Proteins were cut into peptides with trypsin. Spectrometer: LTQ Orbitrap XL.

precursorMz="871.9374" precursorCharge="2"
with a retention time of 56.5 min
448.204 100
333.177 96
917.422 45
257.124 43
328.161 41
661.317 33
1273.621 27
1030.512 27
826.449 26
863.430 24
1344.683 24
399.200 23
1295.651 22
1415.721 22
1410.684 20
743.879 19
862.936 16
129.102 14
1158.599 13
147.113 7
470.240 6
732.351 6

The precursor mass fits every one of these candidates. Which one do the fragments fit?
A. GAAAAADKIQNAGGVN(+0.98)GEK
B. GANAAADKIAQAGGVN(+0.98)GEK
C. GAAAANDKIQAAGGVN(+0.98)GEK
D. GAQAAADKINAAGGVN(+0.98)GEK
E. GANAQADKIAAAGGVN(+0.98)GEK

GAQAAADKINAAGGVN(+0.98)GEK, choice D.

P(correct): 99%
What each peak is:
129.102 → y1-H2O
147.113 → y1
257.124 → b3
328.161 → b4
333.177 → y3
399.200 → b5
448.204 → y4
470.240 → b6
661.317 → y7
732.351 → y8
743.879 → y16^2
826.449 → b9
862.936 → prec-H2O^2
863.430 → prec-NH3^2
917.422 → y10
1030.512 → y11
1158.599 → y12
1273.621 → y13
1295.651 → b15
1344.683 → y14
1410.684 → b16
1415.721 → y15